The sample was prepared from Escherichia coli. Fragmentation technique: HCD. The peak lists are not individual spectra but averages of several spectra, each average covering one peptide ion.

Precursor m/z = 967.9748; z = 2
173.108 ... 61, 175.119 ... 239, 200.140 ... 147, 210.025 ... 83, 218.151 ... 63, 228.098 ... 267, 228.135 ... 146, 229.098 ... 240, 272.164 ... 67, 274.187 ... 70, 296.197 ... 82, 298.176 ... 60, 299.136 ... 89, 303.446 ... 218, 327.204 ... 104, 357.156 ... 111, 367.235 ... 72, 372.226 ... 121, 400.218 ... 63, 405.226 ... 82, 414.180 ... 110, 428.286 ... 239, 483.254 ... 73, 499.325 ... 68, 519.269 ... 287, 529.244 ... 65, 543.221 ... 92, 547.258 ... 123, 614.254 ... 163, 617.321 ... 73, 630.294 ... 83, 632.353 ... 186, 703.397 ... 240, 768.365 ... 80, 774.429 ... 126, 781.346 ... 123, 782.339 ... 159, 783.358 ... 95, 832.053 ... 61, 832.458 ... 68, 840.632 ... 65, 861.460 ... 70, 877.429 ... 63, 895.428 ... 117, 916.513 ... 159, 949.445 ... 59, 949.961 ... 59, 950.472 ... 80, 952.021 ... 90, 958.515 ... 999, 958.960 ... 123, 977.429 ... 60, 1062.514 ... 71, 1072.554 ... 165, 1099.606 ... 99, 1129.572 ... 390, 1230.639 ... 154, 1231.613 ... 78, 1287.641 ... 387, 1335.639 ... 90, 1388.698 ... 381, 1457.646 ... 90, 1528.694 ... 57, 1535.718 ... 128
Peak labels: 175.119 y1+, 274.187 y2+, 405.226 y3+, 519.269 y4+, 632.353 y5+, 703.397 y6+, 774.429 y7+, 861.460 y8+, 958.515 y9+, 1072.554 y10+, 1129.572 y11+, 1230.639 y12+, 1287.641 y13+, 1388.698 y14+, 1535.718 y15+, 768.365 y15++, 400.218 b5+, 547.258 b6+, 977.429 b11+, 895.428 y18-NH3++, 483.254 b6-CH4SO+, 529.244 b6-H2O+, 630.294 b7-H2O+, 372.226 a5+, 949.445 a11+, 958.960 parent-H2O++, 200.140 int. IN-CO, 228.135 int. IN, 272.164 int. TGL, 299.136 int. NPS
Best match: GATGLM(ox)TGTGNPSAAINMVR
How sure: very high, 99%
Mods: oxidation on M6; Calculated monoisotopic mass: 1933.9350 Da; Matched intensity: 60%; Cleavages seen: 15 of 19; Source protein: Hydroxamate siderophore receptor FhuE (fhuE, P16869); Protein's organism: Escherichia coli; Residues whose order the peaks leave open: G1-L5